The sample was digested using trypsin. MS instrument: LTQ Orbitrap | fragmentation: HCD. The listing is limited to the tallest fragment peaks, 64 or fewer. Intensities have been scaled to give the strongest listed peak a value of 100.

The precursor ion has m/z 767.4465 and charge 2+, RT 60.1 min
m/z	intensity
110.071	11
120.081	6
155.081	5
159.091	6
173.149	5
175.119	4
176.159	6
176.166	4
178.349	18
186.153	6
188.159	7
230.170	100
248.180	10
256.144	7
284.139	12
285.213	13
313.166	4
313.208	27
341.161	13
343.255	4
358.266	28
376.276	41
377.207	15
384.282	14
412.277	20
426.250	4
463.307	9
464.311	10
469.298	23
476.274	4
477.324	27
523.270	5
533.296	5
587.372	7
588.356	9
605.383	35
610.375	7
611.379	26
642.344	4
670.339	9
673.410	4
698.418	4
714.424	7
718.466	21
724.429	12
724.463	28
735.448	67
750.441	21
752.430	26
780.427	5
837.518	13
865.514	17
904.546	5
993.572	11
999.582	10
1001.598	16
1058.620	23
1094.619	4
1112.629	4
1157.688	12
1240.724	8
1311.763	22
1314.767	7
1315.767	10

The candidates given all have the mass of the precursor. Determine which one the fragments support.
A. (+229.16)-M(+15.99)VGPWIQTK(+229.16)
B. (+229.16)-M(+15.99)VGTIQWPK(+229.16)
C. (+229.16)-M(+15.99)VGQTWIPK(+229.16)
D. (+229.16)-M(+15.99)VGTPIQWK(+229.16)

The answer is (+229.16)-M(+15.99)VGPWIQTK(+229.16), option A.

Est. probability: 99%
Fragment matches: 159.091 is W immonium, 230.170 is intact tag, 341.161 is int. GPW, 358.266 is y1-18, 376.276 is y1, 377.207 is b1, 412.277 is b2-64, 469.298 is b3-64, 476.274 is b2, 477.324 is y2, 533.296 is b3, 587.372 is y3-18, 588.356 is y3-17, 605.383 is y3, 718.466 is y4, 735.448 is precursor-64^2, 752.430 is b5-64, 865.514 is b6-64, 904.546 is y5, 993.572 is b7-64, 1001.598 is y6, 1058.620 is y7, 1094.619 is b8-64, 1157.688 is y8